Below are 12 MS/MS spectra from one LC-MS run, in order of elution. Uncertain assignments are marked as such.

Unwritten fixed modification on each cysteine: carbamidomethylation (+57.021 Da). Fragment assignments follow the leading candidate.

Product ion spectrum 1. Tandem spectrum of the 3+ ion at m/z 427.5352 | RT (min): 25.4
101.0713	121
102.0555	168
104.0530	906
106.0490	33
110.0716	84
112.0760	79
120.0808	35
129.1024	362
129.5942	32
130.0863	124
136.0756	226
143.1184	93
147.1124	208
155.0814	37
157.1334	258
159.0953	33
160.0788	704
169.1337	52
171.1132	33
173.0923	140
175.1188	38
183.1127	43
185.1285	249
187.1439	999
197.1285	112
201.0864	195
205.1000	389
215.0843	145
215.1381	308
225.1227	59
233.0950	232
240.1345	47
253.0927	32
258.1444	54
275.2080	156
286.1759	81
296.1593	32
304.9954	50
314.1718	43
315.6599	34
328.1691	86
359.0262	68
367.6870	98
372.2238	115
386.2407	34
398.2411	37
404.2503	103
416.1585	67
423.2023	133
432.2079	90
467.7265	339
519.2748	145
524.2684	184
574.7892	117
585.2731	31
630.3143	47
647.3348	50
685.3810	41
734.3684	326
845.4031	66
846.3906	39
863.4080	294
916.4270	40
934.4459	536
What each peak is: -
Sequence: unknown

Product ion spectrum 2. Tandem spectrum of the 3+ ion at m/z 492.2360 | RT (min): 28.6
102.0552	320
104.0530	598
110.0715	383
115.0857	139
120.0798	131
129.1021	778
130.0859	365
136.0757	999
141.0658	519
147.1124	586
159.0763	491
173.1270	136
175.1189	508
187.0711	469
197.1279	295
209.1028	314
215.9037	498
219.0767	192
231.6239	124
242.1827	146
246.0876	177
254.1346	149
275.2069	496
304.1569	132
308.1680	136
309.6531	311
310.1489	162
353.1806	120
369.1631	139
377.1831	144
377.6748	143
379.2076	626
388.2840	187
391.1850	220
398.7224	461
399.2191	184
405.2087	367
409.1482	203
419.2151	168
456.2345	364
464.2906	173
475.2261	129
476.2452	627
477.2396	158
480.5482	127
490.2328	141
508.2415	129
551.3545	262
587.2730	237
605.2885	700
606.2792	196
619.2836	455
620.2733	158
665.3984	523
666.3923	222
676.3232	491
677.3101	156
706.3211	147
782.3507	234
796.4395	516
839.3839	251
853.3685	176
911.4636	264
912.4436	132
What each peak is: -
Sequence: not identified

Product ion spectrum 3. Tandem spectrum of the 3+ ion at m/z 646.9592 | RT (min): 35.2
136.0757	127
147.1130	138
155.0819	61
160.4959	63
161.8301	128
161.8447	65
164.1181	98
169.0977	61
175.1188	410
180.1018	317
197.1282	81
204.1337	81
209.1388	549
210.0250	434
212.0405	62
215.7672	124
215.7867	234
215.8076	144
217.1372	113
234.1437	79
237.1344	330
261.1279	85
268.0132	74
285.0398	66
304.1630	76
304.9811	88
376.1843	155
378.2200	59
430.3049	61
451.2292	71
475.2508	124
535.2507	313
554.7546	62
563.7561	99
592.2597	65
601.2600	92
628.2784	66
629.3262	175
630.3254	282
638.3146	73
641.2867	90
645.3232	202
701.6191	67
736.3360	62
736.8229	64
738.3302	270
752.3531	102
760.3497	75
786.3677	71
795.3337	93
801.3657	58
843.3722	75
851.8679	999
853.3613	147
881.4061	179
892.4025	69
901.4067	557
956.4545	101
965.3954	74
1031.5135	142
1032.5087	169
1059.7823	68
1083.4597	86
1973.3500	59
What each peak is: Y immonium at 136.0757, y1 at 175.1188, a2 at 209.1388, b2 at 237.1344, y2 at 304.1630, y3 at 451.2292, b10-H2O^2 at 592.2597, b10^2 at 601.2600, b11-NH3^2 at 628.2784, prec-NH3^3 at 641.2867, y12^2 at 736.8229, y6 at 738.3302, y14^2 at 851.8679, y7 at 853.3613, y15-H2O^2 at 892.4025, y15^2 at 901.4067
Sequence: HVTERENGYDASEFER
Posterior probability: 95%
Calculated monoisotopic mass: 1937.8504 Da | Precursor error: +2.8 ppm | Bond coverage: 8 of 15

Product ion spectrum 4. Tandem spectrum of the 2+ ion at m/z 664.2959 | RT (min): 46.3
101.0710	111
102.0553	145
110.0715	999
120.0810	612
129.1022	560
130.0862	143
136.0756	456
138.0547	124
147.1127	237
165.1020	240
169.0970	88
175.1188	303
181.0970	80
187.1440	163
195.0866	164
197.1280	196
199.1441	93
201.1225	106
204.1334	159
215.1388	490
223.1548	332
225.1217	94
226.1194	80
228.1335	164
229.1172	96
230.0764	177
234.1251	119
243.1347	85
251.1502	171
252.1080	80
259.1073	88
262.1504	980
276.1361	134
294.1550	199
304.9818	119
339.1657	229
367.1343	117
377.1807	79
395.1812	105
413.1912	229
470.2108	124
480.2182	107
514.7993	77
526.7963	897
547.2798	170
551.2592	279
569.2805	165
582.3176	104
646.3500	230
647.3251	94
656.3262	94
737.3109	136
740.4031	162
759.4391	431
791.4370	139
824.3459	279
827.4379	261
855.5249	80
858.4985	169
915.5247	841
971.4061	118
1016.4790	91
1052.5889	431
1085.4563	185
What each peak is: a1 at 102.0553, F immonium at 120.0810, y1-H2O at 129.1022, y1-NH3 at 130.0862, y1 at 147.1127, a2 at 215.1388, b2-H2O at 225.1217, b2 at 243.1347, b3-H2O at 339.1657, y6 at 737.3109, y7 at 824.3459, y8 at 971.4061, y9 at 1085.4563
Sequence: EINFSSNEEMK
Posterior probability: 90%
Calculated monoisotopic mass: 1326.5762 Da | Precursor error: +0.8 ppm | Bond coverage: 5 of 10
Probably mixed in: FQHGVIVAVDSR, 2+, precursor 664.36. Ions: y1 at 175.1188, y2 at 262.1504, b2 at 276.1361, y3 at 377.1807, b3 at 413.1912, b4 at 470.2108, y5 at 547.2798, b5 at 569.2805, y6 at 646.3500, y7 at 759.4391, y8 at 858.4985, y9 at 915.5247, y10 at 1052.5889

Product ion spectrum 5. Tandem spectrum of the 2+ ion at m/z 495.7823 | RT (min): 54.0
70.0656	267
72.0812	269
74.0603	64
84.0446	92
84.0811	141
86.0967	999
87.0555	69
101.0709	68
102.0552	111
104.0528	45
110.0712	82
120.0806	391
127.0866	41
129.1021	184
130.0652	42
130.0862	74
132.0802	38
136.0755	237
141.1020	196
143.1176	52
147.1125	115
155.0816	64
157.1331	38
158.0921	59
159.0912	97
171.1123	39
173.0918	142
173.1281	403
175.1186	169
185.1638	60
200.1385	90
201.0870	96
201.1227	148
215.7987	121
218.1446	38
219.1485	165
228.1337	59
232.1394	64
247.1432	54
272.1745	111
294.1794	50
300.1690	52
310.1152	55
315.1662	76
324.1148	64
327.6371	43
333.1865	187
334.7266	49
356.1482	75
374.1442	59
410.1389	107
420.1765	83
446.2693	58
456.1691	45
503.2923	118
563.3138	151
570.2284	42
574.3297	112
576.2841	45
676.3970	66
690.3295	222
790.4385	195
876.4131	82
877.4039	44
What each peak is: T immonium at 74.0603, E-H2O immonium at 84.0446, K-NH3 immonium at 84.0811, L/I immonium at 86.0967, E immonium at 102.0552, y1-NH3 at 158.0921, y1 at 175.1186, b3 at 315.1662, y5 at 563.3138, y6 at 676.3970
Sequence: KGEISISTR
Posterior probability: 40%
Also possible: SINLSLSTR, probability 20%; anything else, probability 40%
The fragments do not clearly separate these candidates.

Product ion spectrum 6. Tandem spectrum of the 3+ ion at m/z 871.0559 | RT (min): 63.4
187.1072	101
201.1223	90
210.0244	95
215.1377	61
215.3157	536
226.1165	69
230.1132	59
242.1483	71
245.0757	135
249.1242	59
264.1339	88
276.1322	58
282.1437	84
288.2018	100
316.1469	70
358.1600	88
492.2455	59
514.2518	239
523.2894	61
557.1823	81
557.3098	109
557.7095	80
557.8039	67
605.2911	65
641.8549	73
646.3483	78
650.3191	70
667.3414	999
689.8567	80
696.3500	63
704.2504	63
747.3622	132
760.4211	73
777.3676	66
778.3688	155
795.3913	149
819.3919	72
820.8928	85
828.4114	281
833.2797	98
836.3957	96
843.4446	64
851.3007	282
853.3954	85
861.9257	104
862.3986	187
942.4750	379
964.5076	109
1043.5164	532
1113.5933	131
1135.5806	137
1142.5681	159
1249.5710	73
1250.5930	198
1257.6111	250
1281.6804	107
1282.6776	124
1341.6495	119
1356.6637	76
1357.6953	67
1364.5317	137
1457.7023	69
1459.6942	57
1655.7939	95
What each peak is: -
Sequence: unknown

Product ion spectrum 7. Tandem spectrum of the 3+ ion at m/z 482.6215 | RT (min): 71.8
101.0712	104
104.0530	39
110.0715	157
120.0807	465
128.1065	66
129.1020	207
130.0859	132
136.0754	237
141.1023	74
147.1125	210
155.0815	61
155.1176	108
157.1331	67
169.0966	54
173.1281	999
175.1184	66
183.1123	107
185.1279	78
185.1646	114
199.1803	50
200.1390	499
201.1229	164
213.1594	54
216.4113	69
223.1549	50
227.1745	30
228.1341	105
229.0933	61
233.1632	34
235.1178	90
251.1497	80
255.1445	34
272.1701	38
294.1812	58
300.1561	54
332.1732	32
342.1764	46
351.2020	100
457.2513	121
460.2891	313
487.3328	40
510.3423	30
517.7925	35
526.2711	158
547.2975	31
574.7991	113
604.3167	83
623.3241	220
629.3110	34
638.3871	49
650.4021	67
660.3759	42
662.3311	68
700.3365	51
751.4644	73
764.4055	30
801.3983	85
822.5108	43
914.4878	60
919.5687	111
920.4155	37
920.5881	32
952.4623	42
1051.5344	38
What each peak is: Q immonium at 101.0712, H immonium at 110.0715, y1-H2O at 129.1020, y1-NH3 at 130.0859, y1 at 147.1125, a2 at 200.1390, b2 at 228.1341, int LAD at 300.1561, y8^2 at 460.2891, y4 at 510.3423, int PAIQH at 547.2975, y7 at 822.5108, y8 at 919.5687
Sequence: NILADPAIQHLIK
Posterior probability: 90%
Calculated monoisotopic mass: 1444.8402 Da | Precursor error: +1.7 ppm | Bond coverage: 5 of 12

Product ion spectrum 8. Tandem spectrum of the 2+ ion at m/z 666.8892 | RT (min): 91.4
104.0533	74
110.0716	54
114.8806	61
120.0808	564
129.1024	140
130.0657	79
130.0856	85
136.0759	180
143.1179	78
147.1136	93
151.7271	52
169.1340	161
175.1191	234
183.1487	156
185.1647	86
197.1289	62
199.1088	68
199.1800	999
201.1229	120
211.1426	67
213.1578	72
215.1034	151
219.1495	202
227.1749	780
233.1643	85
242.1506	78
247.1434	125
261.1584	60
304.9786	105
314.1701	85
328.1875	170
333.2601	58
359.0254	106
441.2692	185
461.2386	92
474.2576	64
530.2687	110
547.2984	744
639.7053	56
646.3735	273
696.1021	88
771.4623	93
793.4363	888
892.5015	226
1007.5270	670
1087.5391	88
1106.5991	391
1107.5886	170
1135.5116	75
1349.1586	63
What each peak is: F immonium at 120.0808, int VP-CO at 169.1340, y1 at 175.1191, int LV-CO at 185.1647, int VP at 197.1289, a2 at 199.1800, int LV at 213.1578, int VD at 215.1034, int VF-CO at 219.1495, b2 at 227.1749, int VF at 247.1434, int VDV at 314.1701, int LVD at 328.1875, b4 at 441.2692, int VDVF at 461.2386, y4-NH3 at 530.2687, y4 at 547.2984, y5 at 646.3735, y6 at 793.4363, y7 at 892.5015, y8 at 1007.5270, y9 at 1106.5991
Sequence: LLVDVFVPQFR
Posterior probability: 99%
Calculated monoisotopic mass: 1331.7602 Da | Precursor error: +2.8 ppm | Bond coverage: 7 of 10

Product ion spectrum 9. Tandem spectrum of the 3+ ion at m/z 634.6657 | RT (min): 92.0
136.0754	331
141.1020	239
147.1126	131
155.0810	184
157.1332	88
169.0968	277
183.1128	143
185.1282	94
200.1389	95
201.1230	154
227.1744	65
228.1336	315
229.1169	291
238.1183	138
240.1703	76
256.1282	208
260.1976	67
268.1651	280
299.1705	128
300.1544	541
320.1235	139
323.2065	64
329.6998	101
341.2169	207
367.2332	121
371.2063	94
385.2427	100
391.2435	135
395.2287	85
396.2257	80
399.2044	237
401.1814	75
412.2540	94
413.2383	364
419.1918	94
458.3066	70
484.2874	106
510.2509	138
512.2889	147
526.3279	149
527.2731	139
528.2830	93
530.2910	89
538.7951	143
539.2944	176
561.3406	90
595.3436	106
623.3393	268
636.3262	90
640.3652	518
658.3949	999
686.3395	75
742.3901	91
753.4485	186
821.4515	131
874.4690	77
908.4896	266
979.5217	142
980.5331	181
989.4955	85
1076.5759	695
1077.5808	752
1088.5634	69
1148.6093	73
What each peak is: b3 at 320.1235, b4-H2O at 401.1814, b4 at 419.1918, y4 at 458.3066, y15^3 at 528.2830, b7 at 686.3395, y14^2 at 742.3901, y8 at 874.4690, y9 at 989.4955, y10 at 1088.5634
Sequence: GDFVPGIQVDGMDILAVR
Posterior probability: 85%
Also possible: anything else, probability 15%
Calculated monoisotopic mass: 1900.9717 Da | Precursor error: +1.9 ppm | Bond coverage: 7 of 17

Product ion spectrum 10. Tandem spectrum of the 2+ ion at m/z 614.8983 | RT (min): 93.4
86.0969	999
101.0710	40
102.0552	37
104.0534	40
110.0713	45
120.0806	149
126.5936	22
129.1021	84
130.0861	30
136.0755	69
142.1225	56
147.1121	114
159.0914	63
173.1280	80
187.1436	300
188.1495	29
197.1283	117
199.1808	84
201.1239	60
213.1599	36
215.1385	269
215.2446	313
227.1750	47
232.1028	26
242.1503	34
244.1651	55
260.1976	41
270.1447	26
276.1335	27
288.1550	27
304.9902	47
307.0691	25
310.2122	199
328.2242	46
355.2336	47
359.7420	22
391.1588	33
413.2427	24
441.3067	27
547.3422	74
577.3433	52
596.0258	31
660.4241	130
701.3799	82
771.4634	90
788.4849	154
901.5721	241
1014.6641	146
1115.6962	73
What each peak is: L/I immonium at 86.0969, Q immonium at 101.0710, y1-H2O at 129.1021, y1-NH3 at 130.0861, y1 at 147.1121, int LS-CO at 173.1280, a2 at 187.1436, b2-H2O at 197.1283, int IL-CO at 199.1808, int LS at 201.1239, b2 at 215.1385, int IL at 227.1750, int LQ at 242.1503, y2 at 260.1976, int LSS-H2O at 270.1447, int LSS at 288.1550, b3-H2O at 310.2122, b3 at 328.2242, int ILQ at 355.2336, b4 at 441.3067, y5 at 547.3422, y6 at 660.4241, y7-NH3 at 771.4634, y7 at 788.4849, y8 at 901.5721, y9 at 1014.6641, y10 at 1115.6962
Sequence: ITILQLSSLLK
Posterior probability: 99%
Calculated monoisotopic mass: 1227.7802 Da | Precursor error: +1.5 ppm | Bond coverage: 8 of 10

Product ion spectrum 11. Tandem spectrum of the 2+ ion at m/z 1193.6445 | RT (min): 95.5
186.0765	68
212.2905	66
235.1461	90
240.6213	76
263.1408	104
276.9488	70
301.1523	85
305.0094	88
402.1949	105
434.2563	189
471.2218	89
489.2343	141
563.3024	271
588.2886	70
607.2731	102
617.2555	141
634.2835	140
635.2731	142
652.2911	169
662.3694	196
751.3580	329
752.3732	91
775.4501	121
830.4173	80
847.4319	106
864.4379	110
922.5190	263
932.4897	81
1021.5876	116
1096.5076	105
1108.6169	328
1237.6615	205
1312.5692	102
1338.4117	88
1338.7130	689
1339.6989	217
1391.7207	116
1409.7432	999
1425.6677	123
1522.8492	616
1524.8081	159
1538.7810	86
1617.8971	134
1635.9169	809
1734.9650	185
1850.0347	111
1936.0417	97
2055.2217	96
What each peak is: -
Sequence: unidentified

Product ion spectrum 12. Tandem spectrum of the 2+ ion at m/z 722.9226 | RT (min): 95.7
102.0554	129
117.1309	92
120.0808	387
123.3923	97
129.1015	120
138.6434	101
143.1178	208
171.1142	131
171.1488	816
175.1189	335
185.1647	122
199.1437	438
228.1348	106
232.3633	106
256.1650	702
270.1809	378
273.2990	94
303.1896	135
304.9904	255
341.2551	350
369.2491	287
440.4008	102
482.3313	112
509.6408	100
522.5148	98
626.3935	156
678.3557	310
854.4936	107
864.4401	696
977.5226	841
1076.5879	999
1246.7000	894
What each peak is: E immonium at 102.0554, F immonium at 120.0808, int GI-CO at 143.1178, int GI at 171.1142, a2 at 171.1488, y1 at 175.1189, b2 at 199.1437, int NI at 228.1348, b3 at 256.1650, int VGI at 270.1809, a4 at 341.2551, b4 at 369.2491, y5 at 678.3557, y6 at 864.4401, y7 at 977.5226, y8 at 1076.5879, y10 at 1246.7000
Sequence: VVGIVLWNIFER
Posterior probability: 95%
Calculated monoisotopic mass: 1443.8238 Da | Precursor error: +4.7 ppm | Bond coverage: 7 of 11

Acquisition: The protein sample was treated with trypsin for digestion. Data were collected with HCD fragmentation on Q Exactive HF-X.